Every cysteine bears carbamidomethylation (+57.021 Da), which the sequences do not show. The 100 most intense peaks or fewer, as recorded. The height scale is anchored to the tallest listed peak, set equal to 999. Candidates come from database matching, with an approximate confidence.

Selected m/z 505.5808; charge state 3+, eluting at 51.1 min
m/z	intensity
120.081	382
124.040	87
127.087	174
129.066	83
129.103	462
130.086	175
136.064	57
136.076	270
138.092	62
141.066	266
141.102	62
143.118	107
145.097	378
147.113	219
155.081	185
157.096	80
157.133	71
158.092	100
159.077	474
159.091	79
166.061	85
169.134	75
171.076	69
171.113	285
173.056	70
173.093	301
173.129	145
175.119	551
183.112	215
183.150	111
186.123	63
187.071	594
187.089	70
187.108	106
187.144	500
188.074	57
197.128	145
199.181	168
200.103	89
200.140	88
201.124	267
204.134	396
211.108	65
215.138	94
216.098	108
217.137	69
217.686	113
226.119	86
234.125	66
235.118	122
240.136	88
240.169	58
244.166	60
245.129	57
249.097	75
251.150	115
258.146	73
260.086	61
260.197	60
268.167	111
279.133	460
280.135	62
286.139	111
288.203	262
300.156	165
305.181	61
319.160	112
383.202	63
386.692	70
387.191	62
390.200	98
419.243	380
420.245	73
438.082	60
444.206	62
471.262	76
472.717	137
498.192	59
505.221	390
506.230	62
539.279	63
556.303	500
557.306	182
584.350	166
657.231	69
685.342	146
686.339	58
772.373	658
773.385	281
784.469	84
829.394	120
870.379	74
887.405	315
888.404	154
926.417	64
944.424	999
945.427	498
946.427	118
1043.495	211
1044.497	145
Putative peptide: ATIGEVGN[Deamidated]SEHMLR
ID confidence: high
Mods: deamidation on N8
Molecular formula: C62H103N19O23S
Monoisotopic mass: 1513.7195 Da
Mass error: +0.7 ppm
Share of listed intensity explained: 41%
Cleavages seen: 10 of 13
Protein: Large ribosomal subunit protein uL2 (rplB, B4F1I7)
Matched peaks: [(145.10, "a_2"), (155.08, "b_2-H2O"), (158.09, "y_1-NH3"), (173.09, "b_2"), (175.12, "y_1"), (260.09, "int(GN[Deamidated]S)"), (268.17, "b_3-H2O"), (286.14, "int(GEV)"), (288.20, "y_2"), (300.16, "int(IGE)"), (386.69, "y_6^2+"), (387.19, "y_6^2+ 13C"), (419.24, "y_3"), (420.25, "y_3 13C"), (444.21, "y_7^2+"), (472.72, "y_8^2+"), (539.28, "y_4-NH3"), (556.30, "y_4"), (557.31, "y_4 13C"), (685.34, "y_5"), (686.34, "y_5 13C"), (772.37, "y_6"), (870.38, "y_7-NH3"), (887.41, "y_7"), (888.40, "y_7 13C"), (926.42, "y_8-H2O"), (944.42, "y_8"), (945.43, "y_8 13C"), (946.43, "y_8 13C2"), (1043.50, "y_9"), (1044.50, "y_9 13C")]

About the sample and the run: Species listed for the study: Candida albicans and Proteus mirabilis HI4320. Experimental condition: strain: HI4320; medium: KBM cell culture medium; treatment: none (unconditioned medium); time: 5 h. Enzymatic digestion was performed using trypsin. MS/MS acquired on Q Exactive HF.